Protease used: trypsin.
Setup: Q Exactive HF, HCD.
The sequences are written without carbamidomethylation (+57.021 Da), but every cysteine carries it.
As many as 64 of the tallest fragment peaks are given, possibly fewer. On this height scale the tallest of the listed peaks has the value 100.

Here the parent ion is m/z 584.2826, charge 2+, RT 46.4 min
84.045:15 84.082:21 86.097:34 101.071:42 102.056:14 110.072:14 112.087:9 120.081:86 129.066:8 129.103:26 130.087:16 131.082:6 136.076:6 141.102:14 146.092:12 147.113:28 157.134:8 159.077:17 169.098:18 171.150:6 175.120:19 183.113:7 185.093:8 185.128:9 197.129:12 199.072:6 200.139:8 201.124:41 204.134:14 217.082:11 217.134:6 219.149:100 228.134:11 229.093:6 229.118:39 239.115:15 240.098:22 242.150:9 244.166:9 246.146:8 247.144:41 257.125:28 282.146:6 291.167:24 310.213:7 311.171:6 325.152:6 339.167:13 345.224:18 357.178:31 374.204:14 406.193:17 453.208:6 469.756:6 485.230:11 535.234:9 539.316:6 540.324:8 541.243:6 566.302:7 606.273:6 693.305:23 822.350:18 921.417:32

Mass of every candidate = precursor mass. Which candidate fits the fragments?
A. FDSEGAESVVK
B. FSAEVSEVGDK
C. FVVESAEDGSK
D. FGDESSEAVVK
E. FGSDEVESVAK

C fits best. Matched b and y ion counts: 1 for A, 1 for B, 9 for C, 1 for D and 1 for E.

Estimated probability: 99%
Peak annotations:
* 147.113 = y_1
* 291.167 = y_3
* 406.193 = y_4
* 535.234 = y_5
* 606.273 = y_6
* 693.305 = y_7
* 822.350 = y_8
* 921.417 = y_9
* 247.144 = b_2
* 129.103 = y_1-H2O
* 130.087 = y_1-NH3
* 219.149 = a_2
* 84.045 = immonium E-H2O
* 84.082 = immonium K-NH3
* 102.056 = immonium E
* 120.081 = immonium F